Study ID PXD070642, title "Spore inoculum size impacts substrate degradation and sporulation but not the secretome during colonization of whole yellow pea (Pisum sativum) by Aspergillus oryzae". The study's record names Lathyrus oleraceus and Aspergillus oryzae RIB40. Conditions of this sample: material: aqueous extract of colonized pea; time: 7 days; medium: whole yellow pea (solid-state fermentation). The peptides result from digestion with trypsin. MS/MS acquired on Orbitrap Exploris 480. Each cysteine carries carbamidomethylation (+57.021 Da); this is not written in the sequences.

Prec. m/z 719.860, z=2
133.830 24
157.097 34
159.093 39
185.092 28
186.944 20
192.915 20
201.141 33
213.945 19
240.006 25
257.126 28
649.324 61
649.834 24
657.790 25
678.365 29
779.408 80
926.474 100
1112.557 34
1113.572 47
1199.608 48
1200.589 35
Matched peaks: y6 at 678.365, y7 +T at 779.408, y8 +F at 926.474, y9 +W at 1112.557, y10 +S at 1199.608, int PS-28 at 157.097, int PS at 185.092, immonium W at 159.093
Best candidate: AAPSWFTSTLMAR
Certainty: very likely
PTMs: none | Elemental formula: C65H99N17O18S | Calculated mass: 1437.7075 Da | Intensity explained: 52% | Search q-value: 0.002 | Termini: one end was not made by the enzyme | Order not shown by the fragments: A1-P3, S8-R13